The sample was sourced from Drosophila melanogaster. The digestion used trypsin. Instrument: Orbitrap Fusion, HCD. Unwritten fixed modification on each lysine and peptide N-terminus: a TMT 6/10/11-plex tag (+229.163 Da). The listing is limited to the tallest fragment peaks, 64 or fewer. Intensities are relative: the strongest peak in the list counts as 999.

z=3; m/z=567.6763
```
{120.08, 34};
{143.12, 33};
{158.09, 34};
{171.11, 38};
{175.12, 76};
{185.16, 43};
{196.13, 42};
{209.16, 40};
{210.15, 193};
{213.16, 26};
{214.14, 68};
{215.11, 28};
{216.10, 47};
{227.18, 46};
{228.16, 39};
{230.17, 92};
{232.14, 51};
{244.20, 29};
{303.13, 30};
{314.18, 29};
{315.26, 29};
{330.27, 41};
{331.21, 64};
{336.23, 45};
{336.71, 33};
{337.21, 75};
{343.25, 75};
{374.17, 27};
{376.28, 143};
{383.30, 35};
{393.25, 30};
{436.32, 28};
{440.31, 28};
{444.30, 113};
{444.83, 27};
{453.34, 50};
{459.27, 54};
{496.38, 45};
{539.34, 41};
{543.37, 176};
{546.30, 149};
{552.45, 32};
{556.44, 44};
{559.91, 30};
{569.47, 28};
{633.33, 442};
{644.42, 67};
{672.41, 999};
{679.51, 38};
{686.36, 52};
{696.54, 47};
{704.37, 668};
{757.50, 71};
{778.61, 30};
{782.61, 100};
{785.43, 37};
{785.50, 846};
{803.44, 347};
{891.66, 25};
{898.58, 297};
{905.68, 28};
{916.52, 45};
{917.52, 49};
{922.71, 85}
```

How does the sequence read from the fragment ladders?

Charge 3+ and m/z 567.6763 put the neutral mass of the precursor at 1700.007 Da.

y ladder (C-terminus first), start = water + proton (19.018):
y1 175.12: +156.10 = R
y2 232.14: +57.02 = G
y3 331.21: +99.07 = V
y4 459.27: +128.06 = Q
y5 546.30: +87.03 = S
y6 633.33: +87.03 = S
y7 704.37: +71.04 = A
y8 803.44: +99.07 = V
y9 916.52: +113.08 = L/I
Final y -> MH+: 784.49 = a stretch of undetermined residues

Series: b; read from: N-terminus; start: a proton (1.007):
b1 343.25: +342.24 = L/I with the terminal +229.16
b2 444.30: +101.05 = T
b3 543.37: +99.07 = V
b4 672.41: +129.04 = E
b5 785.50: +113.09 = L/I
b6 898.58: +113.08 = L/I

Matched to LTVELLVASSQVGR, 1700.004 Da calc. These steps cannot tell L from I.

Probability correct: 0.99
Peak annotations:
175.12 → y1
232.14 → y2
331.21 → y3
459.27 → y4
546.30 → y5
633.33 → y6
704.37 → y7
803.44 → y8
916.52 → y9
343.25 → b1
444.30 → b2
543.37 → b3
672.41 → b4
785.50 → b5
898.58 → b6
158.09 → y1-17
215.11 → y2-17
314.18 → y3-17
686.36 → y7-18
785.43 → y8-18
315.26 → a1
644.42 → a4
757.50 → a5
143.12 → internal-VA-28
171.11 → internal-VA
185.16 → internal-LV-28
213.16 → internal-LV
216.10 → internal-SQ
227.18 → internal-LL
303.13 → internal-SSQ
374.17 → internal-ASSQ
230.17 → tag ion
917.52 → y9 isotope